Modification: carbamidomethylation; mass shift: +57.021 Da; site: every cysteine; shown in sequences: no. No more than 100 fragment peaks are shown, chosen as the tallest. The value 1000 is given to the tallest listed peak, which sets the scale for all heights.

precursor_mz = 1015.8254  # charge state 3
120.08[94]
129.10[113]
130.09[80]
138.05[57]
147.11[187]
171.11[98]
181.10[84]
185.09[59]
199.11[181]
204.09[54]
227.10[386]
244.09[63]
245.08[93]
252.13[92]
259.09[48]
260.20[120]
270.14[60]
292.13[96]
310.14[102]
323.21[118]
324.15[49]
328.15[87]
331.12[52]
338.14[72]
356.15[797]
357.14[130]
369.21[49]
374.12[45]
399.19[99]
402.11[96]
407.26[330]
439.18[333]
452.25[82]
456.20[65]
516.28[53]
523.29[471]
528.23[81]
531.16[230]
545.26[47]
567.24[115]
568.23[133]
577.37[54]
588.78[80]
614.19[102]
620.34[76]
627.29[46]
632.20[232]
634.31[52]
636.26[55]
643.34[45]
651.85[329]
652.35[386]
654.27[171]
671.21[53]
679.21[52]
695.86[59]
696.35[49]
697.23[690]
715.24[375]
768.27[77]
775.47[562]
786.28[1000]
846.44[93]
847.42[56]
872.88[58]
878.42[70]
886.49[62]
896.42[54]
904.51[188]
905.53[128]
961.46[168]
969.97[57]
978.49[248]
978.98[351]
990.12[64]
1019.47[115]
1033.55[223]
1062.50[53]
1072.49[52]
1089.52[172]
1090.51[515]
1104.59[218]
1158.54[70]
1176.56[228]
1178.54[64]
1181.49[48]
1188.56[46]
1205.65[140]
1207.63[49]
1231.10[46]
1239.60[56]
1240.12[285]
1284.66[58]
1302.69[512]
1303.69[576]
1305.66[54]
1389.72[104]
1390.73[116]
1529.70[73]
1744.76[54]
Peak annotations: 147.11 -> y1, 260.20 -> y2, 407.26 -> y3, 577.37 -> y5, 775.47 -> y7, 904.51 -> y8, 1033.55 -> y9, 1104.59 -> y10, 1205.65 -> y11, 1302.69 -> y12, 651.85 -> y12²⁺, 1389.72 -> y13, 978.49 -> y18²⁺, 310.14 -> b3, 439.18 -> b4, 568.23 -> b5, 1019.47 -> b9, 1090.51 -> b10, 129.10 -> y1-H2O, 130.09 -> y1-NH3, 643.34 -> y12-NH3²⁺, 969.97 -> y18-NH3²⁺, 1231.10 -> y23-NH3²⁺, 292.13 -> b3-H2O, 1072.49 -> b10-H2O, 185.09 -> a2, 252.13 -> int. PTA-H2O, 270.14 -> int. PTA, 323.21 -> int. PPK, 324.15 -> int. EPP, 328.15 -> int. TPE, 331.12 -> int. DQS, 338.14 -> int. PEE-H2O, 356.15 -> int. PEE, 369.21 -> int. PTGI, 399.19 -> int. PTAE, 452.25 -> int. EPPK, 523.29 -> int. PPKEA, 528.23 -> int. PTAEE, 620.34 -> int. PPKEAP, 654.27 -> int. PPEDQS, 120.08 -> imm F, 652.35 -> y12²⁺ iso1, 978.98 -> y18²⁺ iso1, 1303.69 -> y12 iso1, 1390.73 -> y13 iso1
Candidates:
  (-17.03)-QTPEEPPKEAPPEDQSPTAEEPTGIFLK | 99%
Modifications: cyclisation to pyroglutamate on the N-terminus; Precursor mass error: +1.4 ppm; Matched intensity: 56%; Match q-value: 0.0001; Protein match: Myosin-binding protein C, fast-type (Mybpc2, Q5XKE0); Protein positions: 25-52; Precursor neutral mass: 3044.454 Da; Residues whose order the peaks leave open: Q1-P3, P6-E9, P11-Q15, P22-T23, G24-I25

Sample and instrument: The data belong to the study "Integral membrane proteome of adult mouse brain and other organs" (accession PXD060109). This sample is of Mus musculus origin. The sample: genotype: wild type; material: skeletal muscle; extract: integral membrane fraction (carbonate-extracted); time: adult. Protease used: trypsin.